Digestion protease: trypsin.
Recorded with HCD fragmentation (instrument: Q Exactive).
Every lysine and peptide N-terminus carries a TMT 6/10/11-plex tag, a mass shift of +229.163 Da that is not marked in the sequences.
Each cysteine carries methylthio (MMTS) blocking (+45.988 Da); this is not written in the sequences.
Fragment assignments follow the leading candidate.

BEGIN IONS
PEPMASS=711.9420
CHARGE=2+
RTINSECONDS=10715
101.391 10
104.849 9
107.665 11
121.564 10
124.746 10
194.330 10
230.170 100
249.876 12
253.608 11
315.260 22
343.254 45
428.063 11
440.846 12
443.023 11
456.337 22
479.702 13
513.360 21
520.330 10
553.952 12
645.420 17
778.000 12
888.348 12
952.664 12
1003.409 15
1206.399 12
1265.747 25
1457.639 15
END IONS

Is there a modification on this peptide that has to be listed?
Nope.

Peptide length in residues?
Its length is 9 residues.

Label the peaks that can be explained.
520.33 y3 +SGK | 343.25 b1 +I | 456.34 b2 +L | 513.36 b3 +G | 315.26 a1 | 230.17 intact tag

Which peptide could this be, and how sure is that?
ILGYINSGK
Assignment confidence: 95%